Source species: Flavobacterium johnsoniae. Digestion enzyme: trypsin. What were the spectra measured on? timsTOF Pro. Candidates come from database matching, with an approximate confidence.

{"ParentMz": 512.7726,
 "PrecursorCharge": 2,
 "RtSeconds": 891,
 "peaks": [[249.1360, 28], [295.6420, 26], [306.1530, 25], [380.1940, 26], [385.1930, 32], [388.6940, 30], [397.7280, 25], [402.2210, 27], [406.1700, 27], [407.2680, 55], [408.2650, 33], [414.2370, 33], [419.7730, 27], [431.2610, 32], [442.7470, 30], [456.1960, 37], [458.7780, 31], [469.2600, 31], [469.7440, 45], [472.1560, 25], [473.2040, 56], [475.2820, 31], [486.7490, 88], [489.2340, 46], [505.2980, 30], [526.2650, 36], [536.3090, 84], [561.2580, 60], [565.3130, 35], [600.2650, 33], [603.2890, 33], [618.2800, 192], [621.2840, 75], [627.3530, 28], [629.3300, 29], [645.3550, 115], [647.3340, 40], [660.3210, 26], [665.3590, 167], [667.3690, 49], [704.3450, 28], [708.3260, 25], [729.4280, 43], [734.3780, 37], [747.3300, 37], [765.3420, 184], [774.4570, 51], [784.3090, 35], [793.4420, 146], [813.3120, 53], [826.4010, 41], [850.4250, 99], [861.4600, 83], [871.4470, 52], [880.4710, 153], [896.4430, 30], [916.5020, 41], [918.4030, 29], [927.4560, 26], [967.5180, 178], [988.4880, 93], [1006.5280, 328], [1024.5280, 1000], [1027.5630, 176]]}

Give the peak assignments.
- 407.27: y3
- 536.31: y4
- 665.36: y5
- 793.44: y6
- 880.47: y7
- 967.52: y8
- 489.23: b5
- 618.28: b6
- 765.34: b7
- 647.33: y5-H2O
- 600.27: b6-H2O
- 747.33: b7-H2O

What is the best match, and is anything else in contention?
GSSKEEFLK
Estimated probability: 99%

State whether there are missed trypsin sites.
1 missed: after K4.